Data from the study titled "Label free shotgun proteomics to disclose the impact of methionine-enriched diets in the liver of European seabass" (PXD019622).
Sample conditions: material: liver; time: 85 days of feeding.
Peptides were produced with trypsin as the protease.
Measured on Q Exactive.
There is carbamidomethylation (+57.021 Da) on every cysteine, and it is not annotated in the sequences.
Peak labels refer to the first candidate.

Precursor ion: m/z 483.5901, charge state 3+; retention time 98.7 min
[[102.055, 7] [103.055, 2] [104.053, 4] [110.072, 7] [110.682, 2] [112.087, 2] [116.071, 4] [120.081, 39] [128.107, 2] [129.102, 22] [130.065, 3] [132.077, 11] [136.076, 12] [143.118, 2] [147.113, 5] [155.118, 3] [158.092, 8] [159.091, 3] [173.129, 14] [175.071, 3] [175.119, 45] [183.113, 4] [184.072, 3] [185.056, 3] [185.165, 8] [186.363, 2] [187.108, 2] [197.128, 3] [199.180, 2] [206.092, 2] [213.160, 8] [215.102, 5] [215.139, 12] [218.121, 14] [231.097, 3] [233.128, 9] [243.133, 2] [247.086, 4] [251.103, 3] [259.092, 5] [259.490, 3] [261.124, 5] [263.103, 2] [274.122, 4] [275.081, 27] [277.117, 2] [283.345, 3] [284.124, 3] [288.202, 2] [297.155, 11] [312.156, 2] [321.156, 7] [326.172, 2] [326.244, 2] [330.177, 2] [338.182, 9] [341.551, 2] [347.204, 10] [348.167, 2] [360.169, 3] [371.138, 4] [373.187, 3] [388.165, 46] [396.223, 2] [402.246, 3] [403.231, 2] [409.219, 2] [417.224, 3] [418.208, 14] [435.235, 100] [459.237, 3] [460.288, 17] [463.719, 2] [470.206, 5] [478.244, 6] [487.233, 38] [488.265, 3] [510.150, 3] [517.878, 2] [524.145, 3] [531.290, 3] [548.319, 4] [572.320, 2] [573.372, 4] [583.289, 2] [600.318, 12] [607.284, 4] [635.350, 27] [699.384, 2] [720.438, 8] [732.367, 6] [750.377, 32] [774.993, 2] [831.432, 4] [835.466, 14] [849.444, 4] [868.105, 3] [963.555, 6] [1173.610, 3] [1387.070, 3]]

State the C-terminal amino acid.
R, that is, arginine.

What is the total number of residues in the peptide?
It contains 12 residues.

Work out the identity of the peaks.
y1 +R = 175.119, y2 +Y = 338.182, y3 +P = 435.235, y3^2 = 218.121, y4 +L = 548.319, y5 +S = 635.350, y6 +D = 750.377, y7 +V = 849.444, b2 +NC = 275.081, b3 +I = 388.165, b4 +V = 487.233, b5 +I = 600.318, b6 +V = 699.384, y1-17 = 158.092, y2-17 = 321.156, y3-18 = 417.224, y3-17 = 418.208, y4-17 = 531.290, y6-18 = 732.367, y7-18 = 831.432, b3-17 = 371.138, b4-17 = 470.206, b5-17 = 583.289, a2 = 247.086, a3 = 360.169, a4 = 459.237, a5 = 572.320, int. IV-28 = 185.165, int. VD-28 = 187.108, int. IV = 213.160, int. VD = 215.102, int. PY-28 = 233.128, int. PY = 261.124, int. CI = 274.122, int. IVI = 326.244, int. CIV = 373.187, immonium R-17 = 112.087, immonium Y = 136.076

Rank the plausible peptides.
NCIVIVDSLPYR
How sure: 99%

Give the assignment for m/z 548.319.
The signal at m/z 548.319 corresponds to y4, namely the last 4 residues (LPYR), charge 1+.

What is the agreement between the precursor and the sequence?
The calculated value is m/z 483.5904, and the resulting error is -0.6 ppm.

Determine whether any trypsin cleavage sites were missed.
Missed sites: 0.

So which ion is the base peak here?
The peak at m/z 435.235 belongs to y3, i.e. the last 3 residues (PYR), charge 1+.